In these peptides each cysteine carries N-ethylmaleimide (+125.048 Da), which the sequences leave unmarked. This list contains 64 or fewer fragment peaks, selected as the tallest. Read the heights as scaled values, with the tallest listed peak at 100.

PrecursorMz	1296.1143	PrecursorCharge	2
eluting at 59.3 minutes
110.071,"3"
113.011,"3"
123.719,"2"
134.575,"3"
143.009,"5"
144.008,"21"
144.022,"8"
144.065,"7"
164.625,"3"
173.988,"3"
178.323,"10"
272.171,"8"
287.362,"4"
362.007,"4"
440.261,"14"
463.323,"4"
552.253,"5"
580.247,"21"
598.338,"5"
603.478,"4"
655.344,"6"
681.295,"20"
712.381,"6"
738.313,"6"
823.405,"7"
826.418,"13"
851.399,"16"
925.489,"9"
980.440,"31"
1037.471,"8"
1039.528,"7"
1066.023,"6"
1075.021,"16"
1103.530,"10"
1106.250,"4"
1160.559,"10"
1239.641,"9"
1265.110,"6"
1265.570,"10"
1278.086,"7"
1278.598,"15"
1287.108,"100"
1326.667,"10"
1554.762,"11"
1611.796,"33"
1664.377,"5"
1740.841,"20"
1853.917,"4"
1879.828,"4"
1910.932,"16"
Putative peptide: [Acetyl]-TQNGHTGLEGPMSSLNVNGGSAPAPR
Est. probability: 99%
Could also be: none
Explained intensity: 80% | Bonds covered: 20 of 25 | Protein match: RNA helicase (FGENESH: predicted gene_2.381, A0A0K3CDW2) | Protein's organism: Rhodotorula toruloides | Measured neutral mass: 2590.214 Da | Residues whose order the peaks leave open: P11-M12, S14-L15, S21-A22, P23-A24, P25-R26
Matched peaks: 110.071 = immonium H | 144.065 = b1 | 272.171 = y2 | 440.261 = y4 | 552.253 = a5 | 580.247 = b5 | 598.338 = y6 | 655.344 = y7 | 681.295 = b6 | 712.381 = y8 | 738.313 = b7 | 823.405 = a8 | 826.418 = y9 | 851.399 = b8 | 925.489 = y10 | 980.440 = b9 | 1037.471 = b10 | 1039.528 = y11 | 1066.023 = y22-H2O++ | 1075.021 = y22++ | 1103.530 = y23++ | 1160.559 = y24++ | 1239.641 = y13 | 1265.570 = b12 | 1287.108 = p-H2O++ | 1326.667 = y14 | 1554.762 = y16 | 1611.796 = y17 | 1740.841 = y18 | 1853.917 = y19 | 1879.828 = b18 | 1910.932 = y20

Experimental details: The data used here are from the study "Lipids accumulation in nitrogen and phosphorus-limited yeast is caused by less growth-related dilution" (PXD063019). Organisms in this study: Yarrowia lipolytica and Rhodotorula toruloides. Conditions of this sample: strain: IFO0880; material: cells; method: label-free data-dependent acquisition, Orbitrap Fusion Lumos. The sample was digested using trypsin. The spectra were recorded with HCD fragmentation.